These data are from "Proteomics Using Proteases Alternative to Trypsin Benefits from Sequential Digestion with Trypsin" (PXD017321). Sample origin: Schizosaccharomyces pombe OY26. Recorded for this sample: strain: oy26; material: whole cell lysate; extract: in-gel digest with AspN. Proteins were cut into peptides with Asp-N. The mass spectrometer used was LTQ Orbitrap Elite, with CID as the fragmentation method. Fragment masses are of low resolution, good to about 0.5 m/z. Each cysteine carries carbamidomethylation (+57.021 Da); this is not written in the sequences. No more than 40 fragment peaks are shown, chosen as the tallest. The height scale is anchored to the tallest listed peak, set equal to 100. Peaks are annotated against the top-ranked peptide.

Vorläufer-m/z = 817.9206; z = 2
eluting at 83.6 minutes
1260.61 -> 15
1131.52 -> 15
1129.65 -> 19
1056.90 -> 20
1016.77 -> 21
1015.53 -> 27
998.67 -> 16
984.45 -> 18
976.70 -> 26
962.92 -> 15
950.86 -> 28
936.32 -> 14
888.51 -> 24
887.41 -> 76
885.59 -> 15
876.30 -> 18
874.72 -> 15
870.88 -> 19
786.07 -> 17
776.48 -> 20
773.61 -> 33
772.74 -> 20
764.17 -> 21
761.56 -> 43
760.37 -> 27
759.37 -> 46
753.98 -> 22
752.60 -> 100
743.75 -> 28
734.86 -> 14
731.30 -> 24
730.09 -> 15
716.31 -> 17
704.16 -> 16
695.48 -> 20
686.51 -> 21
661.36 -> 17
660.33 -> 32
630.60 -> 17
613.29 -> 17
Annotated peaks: 876.30 is y7 | 1131.52 is y9 +RV | 660.33 is b5 | 759.37 is b6 +V | 887.41 is b7 +K | 1015.53 is b8 +Q | 1129.65 is b9 +N | 1260.61 is b10 +M | 752.60 is b12 2+ +QD | 731.30 is y6-NH3 | 661.36 is b5 iso1 | 760.37 is b6 iso1 | 888.51 is b7 iso1
Assignment: (ac)-SFQVRVKQNMQDL (99%)
Formula: C70H115N21O22S
Calculated mass: 1633.8246 Da
Error: +1.2 ppm
Matched intensity: 45%
Backbone bonds with an ion: 8 of 12
Protein: Protein yop1 (yop1, Q9UU91)
Protein's organism: Schizosaccharomyces pombe
Measured neutral mass: 1633.827 Da